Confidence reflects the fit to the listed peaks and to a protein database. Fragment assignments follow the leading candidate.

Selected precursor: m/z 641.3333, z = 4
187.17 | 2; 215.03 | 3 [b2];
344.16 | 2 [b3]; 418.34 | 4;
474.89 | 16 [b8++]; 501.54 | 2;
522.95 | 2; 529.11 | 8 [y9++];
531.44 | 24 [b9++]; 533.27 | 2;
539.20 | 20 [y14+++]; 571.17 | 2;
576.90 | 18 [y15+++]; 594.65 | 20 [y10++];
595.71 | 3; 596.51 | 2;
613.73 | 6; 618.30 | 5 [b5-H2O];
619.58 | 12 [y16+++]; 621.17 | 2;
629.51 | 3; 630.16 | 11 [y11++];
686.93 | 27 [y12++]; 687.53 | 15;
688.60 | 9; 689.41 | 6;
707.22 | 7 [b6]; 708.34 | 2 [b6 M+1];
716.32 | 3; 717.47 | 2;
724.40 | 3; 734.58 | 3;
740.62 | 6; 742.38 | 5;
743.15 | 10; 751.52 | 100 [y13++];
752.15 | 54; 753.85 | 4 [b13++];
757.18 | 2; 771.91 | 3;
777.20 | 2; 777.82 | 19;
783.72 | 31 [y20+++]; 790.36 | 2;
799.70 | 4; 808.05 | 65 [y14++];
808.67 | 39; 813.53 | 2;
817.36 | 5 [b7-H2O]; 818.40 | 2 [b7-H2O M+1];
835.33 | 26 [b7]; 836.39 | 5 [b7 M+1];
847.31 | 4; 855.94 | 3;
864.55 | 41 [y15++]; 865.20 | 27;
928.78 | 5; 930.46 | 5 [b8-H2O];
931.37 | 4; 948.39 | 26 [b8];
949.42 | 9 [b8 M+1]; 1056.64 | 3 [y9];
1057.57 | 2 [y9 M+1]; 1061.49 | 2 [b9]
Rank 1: TIEYEAQLIENAMPELQSNIKK - high, 99%
Elemental formula: C112H184N28O38S; Matched intensity: 66%; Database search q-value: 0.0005; Observed mass: 2561.304 Da

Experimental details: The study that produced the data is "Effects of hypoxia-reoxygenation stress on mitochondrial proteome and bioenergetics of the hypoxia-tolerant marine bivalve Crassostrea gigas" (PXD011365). Sampled organism(s): Magallana gigas. Conditions of this sample: material: gill mitochondria. Proteolytic enzyme: trypsin. Fragmentation | CID. Fragment m/z values are accurate only to about 0.5.